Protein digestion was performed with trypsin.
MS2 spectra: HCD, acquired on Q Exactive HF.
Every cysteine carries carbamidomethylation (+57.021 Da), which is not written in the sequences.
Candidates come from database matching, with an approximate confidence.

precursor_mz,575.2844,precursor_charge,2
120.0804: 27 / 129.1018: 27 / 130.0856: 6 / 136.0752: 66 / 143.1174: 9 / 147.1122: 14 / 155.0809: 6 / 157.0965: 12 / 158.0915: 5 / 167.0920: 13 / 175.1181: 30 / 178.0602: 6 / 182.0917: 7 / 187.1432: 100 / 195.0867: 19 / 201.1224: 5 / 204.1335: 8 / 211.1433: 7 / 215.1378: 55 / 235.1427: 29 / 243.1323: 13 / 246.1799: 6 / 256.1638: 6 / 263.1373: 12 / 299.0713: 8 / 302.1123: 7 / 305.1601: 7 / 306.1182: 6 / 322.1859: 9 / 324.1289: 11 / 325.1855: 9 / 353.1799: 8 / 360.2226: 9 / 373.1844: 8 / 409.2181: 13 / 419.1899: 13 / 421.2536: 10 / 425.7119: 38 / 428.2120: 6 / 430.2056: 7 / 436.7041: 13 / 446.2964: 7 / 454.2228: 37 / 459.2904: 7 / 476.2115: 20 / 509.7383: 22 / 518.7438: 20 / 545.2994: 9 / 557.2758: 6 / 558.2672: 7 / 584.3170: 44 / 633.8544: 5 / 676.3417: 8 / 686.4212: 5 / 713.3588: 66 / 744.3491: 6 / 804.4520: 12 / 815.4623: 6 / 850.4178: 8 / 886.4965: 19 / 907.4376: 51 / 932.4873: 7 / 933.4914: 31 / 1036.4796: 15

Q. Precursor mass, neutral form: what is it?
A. From (m/z − 1.00728) × 2 we get 1148.554 Da.

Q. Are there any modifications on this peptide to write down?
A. No, none.

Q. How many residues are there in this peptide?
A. Residue count: 9.

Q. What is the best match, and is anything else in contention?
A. LEGHEYVFR 99%

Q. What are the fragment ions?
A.
* 175.1181 = y1+
* 322.1859 = y2+
* 421.2536 = y3+
* 584.3170 = y4+
* 713.3588 = y5+
* 850.4178 = y6+
* 425.7119 = y6++
* 907.4376 = y7+
* 454.2228 = y7++
* 1036.4796 = y8+
* 518.7438 = y8++
* 243.1323 = b2+
* 158.0915 = y1-NH3+
* 305.1601 = y2-NH3+
* 509.7383 = y8-H2O++
* 215.1378 = a2+
* 167.0920 = internal-GH-CO
* 195.0867 = internal-GH
* 235.1427 = internal-YV-CO
* 263.1373 = internal-YV
* 306.1182 = internal-EGH-H2O
* 324.1289 = internal-EGH
* 120.0804 = F immonium
* 136.0752 = Y immonium